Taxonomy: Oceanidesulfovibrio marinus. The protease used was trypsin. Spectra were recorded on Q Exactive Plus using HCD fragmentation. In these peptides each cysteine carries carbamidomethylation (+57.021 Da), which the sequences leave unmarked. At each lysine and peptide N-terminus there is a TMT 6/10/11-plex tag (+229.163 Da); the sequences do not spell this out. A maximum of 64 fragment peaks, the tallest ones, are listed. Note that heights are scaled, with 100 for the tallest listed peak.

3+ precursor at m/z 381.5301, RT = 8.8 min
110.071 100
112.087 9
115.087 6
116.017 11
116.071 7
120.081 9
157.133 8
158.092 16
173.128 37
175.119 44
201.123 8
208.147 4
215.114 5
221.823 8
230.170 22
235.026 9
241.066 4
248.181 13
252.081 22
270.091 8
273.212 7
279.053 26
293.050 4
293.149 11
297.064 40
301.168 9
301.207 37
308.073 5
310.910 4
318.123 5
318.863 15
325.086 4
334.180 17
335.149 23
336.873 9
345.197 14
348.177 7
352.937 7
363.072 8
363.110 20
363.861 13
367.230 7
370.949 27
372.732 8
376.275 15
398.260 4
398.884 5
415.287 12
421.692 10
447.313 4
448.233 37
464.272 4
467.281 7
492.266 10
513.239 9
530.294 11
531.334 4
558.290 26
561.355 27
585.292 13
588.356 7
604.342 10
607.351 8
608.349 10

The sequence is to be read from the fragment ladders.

The precursor, m/z 381.5301 with charge state 3+, has neutral mass 1141.568 Da.

For the y series, read from the C-terminus and start from water plus a proton (19.018):
y1 175.119: +156.101 = R
y2 335.149: +160.030 = C(+57.02)
y3 448.233: +113.084 = L/I
y4 585.292: +137.059 = H
From the end of the y ladder to the whole peptide (MH+): 557.28 = residues left unassigned

Take a proton (1.007) as the start and read the b series from the N-terminus:
b1 301.207: +300.200 = A with the terminal +229.16
b2 398.260: +97.053 = P
b3 558.290: +160.030 = C(+57.02)

The peptide matched here is APCHLCR; its mass is calculated as 1141.569 Da. The mass differences alone cannot distinguish L from I.

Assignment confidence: almost certain
Ion assignments:
175.119 → y1
335.149 → y2
448.233 → y3
585.292 → y4
293.149 → y4^2
421.692 → y6^2
301.207 → b1
398.260 → b2
558.290 → b3
348.177 → b4^2
158.092 → y1-NH3
318.123 → y2-NH3
273.212 → a1
530.294 → a3
110.071 → imm(H)
112.087 → imm(R-NH3)
230.170 → intact tag